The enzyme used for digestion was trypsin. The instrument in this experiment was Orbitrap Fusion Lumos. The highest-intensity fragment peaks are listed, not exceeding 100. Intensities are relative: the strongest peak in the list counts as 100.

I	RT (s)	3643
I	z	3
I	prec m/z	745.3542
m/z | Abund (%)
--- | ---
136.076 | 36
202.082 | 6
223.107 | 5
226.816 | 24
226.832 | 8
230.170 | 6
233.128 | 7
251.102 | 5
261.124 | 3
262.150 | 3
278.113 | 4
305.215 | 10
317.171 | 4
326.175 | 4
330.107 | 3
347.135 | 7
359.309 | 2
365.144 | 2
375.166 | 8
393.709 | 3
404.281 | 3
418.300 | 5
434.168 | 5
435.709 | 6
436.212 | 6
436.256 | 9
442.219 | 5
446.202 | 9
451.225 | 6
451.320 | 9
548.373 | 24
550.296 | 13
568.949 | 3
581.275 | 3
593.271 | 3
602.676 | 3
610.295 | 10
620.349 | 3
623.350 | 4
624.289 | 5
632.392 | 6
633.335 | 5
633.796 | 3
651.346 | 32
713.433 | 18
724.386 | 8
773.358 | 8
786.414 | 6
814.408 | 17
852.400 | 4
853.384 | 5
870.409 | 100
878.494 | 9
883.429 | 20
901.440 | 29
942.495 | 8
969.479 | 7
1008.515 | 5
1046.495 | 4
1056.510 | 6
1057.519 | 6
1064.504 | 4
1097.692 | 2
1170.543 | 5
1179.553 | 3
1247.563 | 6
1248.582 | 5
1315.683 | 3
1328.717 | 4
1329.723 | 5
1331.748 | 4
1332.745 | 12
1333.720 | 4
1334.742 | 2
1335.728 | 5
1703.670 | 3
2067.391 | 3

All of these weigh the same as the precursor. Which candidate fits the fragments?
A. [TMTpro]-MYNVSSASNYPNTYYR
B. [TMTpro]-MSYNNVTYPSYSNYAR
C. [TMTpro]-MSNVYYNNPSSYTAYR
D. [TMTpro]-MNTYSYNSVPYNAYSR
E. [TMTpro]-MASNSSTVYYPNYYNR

D fits best. Ion matches (b and y): 3 for A, 3 for B, 1 for C, 14 for D and 1 for E.

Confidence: 99%
Peak assignments:
immonium Y	136.076
internal-NS	202.082
internal-YS-CO	223.107
internal-PY-CO	233.128
internal-YS	251.102
internal-PY	261.124
y_2	262.150
internal-YN	278.113
whole tag	305.215
internal-SYN-H2O	347.135
internal-SYN	365.144
internal-PYN	375.166
y_7++	435.709
y_7++ 13C	436.212
b_1	436.256
internal-PYNA	446.202
b_2	550.296
y_5-NH3	593.271
y_5	610.295
a_3	623.350
b_3-H2O	633.335
b_3	651.346
y_6	773.358
a_4	786.414
b_4	814.408
y_7-H2O	852.400
y_7-NH3	853.384
y_7	870.409
b_5-H2O	883.429
b_5	901.440
y_8	969.479
b_6-H2O	1046.495
y_9	1056.510
y_9 13C	1057.519
b_6	1064.504
y_10	1170.543
b_8-H2O	1247.563